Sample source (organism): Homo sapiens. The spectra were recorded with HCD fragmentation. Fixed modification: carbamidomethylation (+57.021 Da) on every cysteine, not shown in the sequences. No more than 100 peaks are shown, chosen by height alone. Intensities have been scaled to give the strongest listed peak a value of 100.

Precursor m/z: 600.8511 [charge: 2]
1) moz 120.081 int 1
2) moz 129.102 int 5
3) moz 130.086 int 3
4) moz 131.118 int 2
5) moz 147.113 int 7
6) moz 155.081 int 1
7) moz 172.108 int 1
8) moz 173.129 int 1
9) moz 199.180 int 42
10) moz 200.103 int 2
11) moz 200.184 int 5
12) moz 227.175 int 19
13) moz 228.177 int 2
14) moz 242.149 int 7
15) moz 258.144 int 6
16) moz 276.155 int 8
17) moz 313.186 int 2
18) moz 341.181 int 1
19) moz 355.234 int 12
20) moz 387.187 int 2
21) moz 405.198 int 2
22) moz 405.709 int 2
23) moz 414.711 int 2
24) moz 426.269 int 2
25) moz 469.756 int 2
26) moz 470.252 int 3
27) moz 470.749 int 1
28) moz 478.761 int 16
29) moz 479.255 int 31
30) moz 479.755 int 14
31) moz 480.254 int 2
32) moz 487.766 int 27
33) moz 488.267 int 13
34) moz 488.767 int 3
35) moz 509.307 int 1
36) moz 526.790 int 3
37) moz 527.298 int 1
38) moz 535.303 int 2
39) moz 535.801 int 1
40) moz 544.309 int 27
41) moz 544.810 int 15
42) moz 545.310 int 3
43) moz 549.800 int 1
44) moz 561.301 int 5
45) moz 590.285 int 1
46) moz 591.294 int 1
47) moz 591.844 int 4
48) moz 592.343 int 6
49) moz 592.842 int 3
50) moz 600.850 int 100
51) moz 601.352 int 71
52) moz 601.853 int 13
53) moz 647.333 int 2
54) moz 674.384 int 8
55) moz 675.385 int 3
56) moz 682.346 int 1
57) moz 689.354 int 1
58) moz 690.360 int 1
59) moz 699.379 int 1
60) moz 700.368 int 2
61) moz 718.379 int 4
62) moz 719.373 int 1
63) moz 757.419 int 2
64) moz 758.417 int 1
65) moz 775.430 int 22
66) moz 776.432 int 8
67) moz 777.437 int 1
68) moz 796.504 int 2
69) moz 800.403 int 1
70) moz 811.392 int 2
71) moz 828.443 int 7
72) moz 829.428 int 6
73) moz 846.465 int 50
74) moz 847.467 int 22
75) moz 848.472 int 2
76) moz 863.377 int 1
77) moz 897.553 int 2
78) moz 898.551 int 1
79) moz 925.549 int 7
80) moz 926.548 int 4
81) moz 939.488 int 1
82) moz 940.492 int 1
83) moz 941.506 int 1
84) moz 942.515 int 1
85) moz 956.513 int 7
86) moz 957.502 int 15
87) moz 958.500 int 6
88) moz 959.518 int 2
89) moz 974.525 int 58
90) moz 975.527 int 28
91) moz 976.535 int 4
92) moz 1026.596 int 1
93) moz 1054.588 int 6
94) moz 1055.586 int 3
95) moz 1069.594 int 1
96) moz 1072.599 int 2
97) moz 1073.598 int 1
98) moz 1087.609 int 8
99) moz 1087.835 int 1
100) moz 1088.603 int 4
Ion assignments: 147.113 y1 +K, 276.155 y2 +E, 405.198 y3 +E, 561.301 y4 +R, 674.384 y5 +L, 775.430 y6 +T, 846.465 y7 +A, 974.525 y8 +Q, 487.766 y8++, 1087.609 y9 +L, 544.309 y9++, 227.175 b2 +IL, 355.234 b3 +Q, 426.269 b4 +A, 796.504 b7 +TLR, 925.549 b8 +E, 1054.588 b9 +E, 129.102 y1-H2O, 130.086 y1-NH3, 258.144 y2-H2O, 387.187 y3-H2O, 757.419 y6-H2O, 956.513 y8-H2O, 957.502 y8-NH3, 478.761 y8-H2O++, 479.255 y8-NH3++, 1069.594 y9-H2O, 535.303 y9-H2O++, 509.307 b5-H2O, 199.180 a2, 897.553 a8, 1026.596 a9, 591.844 prec-H2O++, 592.343 prec-NH3++, 600.850 prec++, 172.108 int QA-CO, 200.103 int QA, 242.149 int LQ, 313.186 int LQA, 200.184 a2 M+1, 228.177 b2 M+1, 479.755 y8-NH3++ M+1, 480.254 y8-NH3++ M+2, 488.267 y8++ M+1, 488.767 y8++ M+2, 535.801 y9-H2O++ M+1, 544.810 y9++ M+1, 545.310 y9++ M+2, 592.842 prec-NH3++ M+1, 601.352 prec++ M+1, 601.853 prec++ M+2, 675.385 y5 M+1, 758.417 y6-H2O M+1, 776.432 y6 M+1, 777.437 y6 M+2, 847.467 y7 M+1, 848.472 y7 M+2, 898.551 a8 M+1, 926.548 b8 M+1, 958.500 y8-NH3 M+1, 975.527 y8 M+1, 976.535 y8 M+2, 1055.586 b9 M+1, 1088.603 y9 M+1
Peptide: ILQATLREEK (very high)
Mods: none
Formula: C52H93N15O17
Calculated monoisotopic mass: 1199.6874 Da
Precursor error: +0.2 ppm
Intensity explained: 93%
Bond coverage: 9 of 9
Organism: Homo sapiens
Precursor neutral mass: 1199.688 Da
Stretches of unproven order: none